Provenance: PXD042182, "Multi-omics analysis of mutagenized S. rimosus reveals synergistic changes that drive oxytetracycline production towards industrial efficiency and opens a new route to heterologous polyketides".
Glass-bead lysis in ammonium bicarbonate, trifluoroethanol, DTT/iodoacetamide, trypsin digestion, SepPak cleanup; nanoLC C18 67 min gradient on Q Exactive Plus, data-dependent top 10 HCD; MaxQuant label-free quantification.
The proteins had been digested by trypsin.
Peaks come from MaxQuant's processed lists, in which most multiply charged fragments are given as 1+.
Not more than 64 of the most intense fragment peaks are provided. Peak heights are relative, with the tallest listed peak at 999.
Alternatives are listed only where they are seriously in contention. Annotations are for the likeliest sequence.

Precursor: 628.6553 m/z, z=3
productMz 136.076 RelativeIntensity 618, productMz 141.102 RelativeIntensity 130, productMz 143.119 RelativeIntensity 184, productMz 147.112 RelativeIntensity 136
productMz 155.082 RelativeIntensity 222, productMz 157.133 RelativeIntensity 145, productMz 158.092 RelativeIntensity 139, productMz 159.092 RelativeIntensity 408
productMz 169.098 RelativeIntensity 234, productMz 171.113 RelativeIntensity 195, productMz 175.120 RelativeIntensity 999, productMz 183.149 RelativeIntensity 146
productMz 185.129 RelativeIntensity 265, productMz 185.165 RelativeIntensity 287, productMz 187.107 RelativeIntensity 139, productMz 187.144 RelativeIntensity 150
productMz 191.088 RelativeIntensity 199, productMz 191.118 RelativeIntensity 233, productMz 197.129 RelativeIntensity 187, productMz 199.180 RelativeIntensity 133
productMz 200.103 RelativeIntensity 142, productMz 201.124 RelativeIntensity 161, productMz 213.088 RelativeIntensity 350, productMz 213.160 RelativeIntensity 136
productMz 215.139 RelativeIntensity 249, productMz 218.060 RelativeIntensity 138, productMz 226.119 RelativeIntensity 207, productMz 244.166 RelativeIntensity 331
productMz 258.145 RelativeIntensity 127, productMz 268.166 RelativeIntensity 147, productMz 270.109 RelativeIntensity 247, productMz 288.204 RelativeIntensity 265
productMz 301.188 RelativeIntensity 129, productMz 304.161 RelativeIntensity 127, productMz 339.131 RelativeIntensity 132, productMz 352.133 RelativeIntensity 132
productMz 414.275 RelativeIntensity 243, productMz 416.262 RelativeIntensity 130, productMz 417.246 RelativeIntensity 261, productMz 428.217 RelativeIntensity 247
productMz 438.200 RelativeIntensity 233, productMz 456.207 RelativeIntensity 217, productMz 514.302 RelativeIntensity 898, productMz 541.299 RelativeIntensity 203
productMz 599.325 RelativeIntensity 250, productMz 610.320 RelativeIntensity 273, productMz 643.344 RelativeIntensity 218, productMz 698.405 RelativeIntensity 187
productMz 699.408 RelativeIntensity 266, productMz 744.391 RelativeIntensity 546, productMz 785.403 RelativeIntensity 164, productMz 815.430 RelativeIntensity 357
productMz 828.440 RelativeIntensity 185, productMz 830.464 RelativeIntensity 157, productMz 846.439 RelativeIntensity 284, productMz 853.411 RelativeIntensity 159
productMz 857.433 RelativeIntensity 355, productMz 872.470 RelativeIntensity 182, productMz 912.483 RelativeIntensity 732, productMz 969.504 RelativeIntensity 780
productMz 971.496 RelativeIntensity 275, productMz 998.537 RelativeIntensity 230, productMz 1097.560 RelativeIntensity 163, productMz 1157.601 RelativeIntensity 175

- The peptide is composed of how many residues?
  Residue count: 18.

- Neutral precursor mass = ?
  1882.944 Da, calculated as (m/z − 1.00728) × 3.

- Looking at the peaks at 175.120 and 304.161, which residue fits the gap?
  Peak-to-peak difference 129.041; matches glutamate (E), residue mass 129.043.

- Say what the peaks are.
  175.120 → y1
304.161 → y2
417.246 → y3
514.302 → y4
643.344 → y5
744.391 → y6
815.430 → y7
912.483 → y8
969.504 → y9
1097.560 → y10
158.092 → y1-NH3
191.118 → a2
226.119 → int. GPA
270.109 → int. PDG
456.207 → int. PDGSV

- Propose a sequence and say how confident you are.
  FAPDGSVLQGPATEPLER
P(correct): 99%
Lower-ranked matches: none in contention

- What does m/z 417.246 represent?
  The peak at m/z 417.246 is y3: the last 3 residues (LER), charge 1+.

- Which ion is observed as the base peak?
  The identity of the m/z 175.120 peak is y1: the last residue (R), charge 1+.

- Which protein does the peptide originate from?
  Gamma-glutamylputrescine oxidoreductase (puuB1, A0ABY3YVJ4), residues 493 to 510.